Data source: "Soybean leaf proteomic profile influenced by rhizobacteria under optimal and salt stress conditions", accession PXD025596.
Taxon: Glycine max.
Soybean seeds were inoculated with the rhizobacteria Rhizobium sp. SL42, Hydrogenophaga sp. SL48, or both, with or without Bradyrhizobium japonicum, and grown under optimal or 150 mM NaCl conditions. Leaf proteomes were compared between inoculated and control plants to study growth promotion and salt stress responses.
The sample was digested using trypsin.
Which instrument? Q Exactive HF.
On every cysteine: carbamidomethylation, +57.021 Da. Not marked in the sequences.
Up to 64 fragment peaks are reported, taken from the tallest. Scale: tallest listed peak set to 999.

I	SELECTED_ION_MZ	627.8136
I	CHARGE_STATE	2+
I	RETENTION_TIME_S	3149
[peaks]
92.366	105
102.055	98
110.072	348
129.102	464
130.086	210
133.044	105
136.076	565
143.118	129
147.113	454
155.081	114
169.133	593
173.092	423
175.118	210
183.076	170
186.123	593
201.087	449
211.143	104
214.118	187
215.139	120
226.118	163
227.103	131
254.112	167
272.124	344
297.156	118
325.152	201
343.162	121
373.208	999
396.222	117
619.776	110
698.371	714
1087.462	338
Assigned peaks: {"a1": 102.055, "y1-18": 129.102, "y1-17": 130.086, "y1": 147.113, "a2": 173.092, "b2-18": 183.076, "b2": 201.087, "int AAA": 214.118, "int EP": 227.103, "b3-18": 254.112, "b3": 272.124, "b4-18": 325.152, "b4": 343.162, "y3": 373.208, "y6": 698.371}
Top hit: EAAAVDPVEPEK
Est. probability: 0.99
Other contenders: none
Calculated monoisotopic mass: 1253.6139 Da | Bonds covered: 6 of 11 | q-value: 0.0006 | Protein: hydroxyacylglutathione hydrolase (GLYII-8, I1MB50) | Organism: Glycine max | Residues whose order the peaks leave open: E1-A2, V5-D6, P7-E9, P10-E11